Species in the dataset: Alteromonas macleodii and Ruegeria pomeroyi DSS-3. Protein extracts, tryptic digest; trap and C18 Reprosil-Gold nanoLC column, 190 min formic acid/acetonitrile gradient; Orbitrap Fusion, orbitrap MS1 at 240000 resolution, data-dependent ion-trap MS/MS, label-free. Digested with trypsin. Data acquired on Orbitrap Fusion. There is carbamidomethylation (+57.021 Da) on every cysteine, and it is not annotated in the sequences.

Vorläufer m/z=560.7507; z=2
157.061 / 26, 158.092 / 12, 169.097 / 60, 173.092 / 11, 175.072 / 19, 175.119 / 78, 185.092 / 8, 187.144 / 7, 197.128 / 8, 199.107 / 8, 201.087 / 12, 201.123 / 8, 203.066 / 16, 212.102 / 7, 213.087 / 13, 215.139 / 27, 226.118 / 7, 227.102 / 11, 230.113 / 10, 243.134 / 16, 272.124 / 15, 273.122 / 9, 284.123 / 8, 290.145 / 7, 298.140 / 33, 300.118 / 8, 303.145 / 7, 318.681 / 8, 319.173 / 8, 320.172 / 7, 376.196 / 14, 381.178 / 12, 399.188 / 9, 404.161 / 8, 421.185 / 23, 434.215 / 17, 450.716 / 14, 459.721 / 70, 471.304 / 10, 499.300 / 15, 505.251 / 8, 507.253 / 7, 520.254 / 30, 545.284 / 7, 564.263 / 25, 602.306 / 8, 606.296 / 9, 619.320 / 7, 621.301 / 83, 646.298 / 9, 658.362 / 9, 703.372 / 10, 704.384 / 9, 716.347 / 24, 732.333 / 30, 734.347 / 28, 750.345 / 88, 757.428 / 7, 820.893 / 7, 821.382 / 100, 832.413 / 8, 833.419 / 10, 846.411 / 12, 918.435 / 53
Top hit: SDPAETVMDR
Probability: 99%
Mods: none
Chemical formula: C44H73N13O19S
Calculated monoisotopic mass: 1119.4866 Da
Precursor error: +0.2 ppm
Backbone bonds with an ion: 8 of 9
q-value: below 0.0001
From protein: Zinc metalloprotease (SPO1636, Q5LSX8)
Residues: 295-304
Species: Ruegeria pomeroyi
Residues the ladder does not order: S1-D2
Ions assigned: [(821.382, "y7+"), (750.345, "y6+"), (621.301, "y5+"), (175.119, "y1+"), (459.721, "y8++"), (169.097, "int. PA"), (918.435, "y8+"), (298.140, "int. PAE"), (732.333, "y6-H2O+"), (520.254, "y4+"), (421.185, "y3+"), (175.072, "a2+"), (203.066, "b2+"), (272.124, "a3+"), (450.716, "y8-H2O++"), (213.087, "int. DP"), (158.092, "y1-NH3+"), (201.087, "int. AE"), (173.092, "int. AE-CO"), (399.188, "int. PAET"), (273.122, "y2-NH3+"), (404.161, "y3-NH3+"), (284.123, "int. DPA"), (300.118, "b3+"), (201.123, "int. TV"), (185.092, "int. DP-CO"), (290.145, "y2+")]
Probably co-isolated: YRNPANPEQTWSGR [z=3] - y3+ 319.173, b2+ 320.172, b3+ 434.215, y4+ 505.251, b5+ 602.306, y5+ 606.296, b6+ 716.347